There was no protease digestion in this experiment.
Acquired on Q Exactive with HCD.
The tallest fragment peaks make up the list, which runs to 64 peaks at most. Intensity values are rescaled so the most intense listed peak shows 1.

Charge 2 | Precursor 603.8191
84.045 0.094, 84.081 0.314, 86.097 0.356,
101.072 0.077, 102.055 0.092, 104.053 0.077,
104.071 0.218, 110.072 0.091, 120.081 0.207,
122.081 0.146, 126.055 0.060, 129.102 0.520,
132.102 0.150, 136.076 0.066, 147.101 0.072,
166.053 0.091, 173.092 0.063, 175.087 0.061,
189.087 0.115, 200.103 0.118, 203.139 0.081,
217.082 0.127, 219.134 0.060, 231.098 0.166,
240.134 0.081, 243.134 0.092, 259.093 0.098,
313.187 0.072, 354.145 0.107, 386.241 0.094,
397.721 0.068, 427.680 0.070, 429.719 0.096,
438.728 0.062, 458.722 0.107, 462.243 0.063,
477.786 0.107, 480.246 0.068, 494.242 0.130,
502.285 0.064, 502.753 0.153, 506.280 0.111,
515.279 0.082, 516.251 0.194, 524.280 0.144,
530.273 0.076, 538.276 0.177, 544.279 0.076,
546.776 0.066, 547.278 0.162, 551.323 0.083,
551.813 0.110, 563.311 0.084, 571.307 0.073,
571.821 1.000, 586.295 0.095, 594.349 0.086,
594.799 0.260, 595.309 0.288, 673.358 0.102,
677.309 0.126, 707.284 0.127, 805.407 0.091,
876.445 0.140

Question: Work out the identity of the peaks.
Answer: 84.045 imm(E-H2O) | 84.081 imm(K-NH3) | 86.097 imm(L/I) | 101.072 imm(Q) | 102.055 imm(E) | 104.053 imm(M) | 132.102 y1 | 203.139 y2 | 313.187 y3-H2O | 429.719 b7-H2O++ | 438.728 b7++ | 494.242 b8-NH3++ | 502.753 b8++ | 530.273 b4 | 538.276 b9++ | 571.821 p-CH4SO++ | 595.309 p-NH3++ | 677.309 b5 | 805.407 b6 | 876.445 b7

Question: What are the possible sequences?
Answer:
1. MERIM[+15.9949]KAQAL, 0.85
2. M[+15.9949]ERIMKAQAL, 0.15
Same sequence; the site is what is uncertain.

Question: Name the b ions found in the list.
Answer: b4, b5, b6, b7, b8 and b9.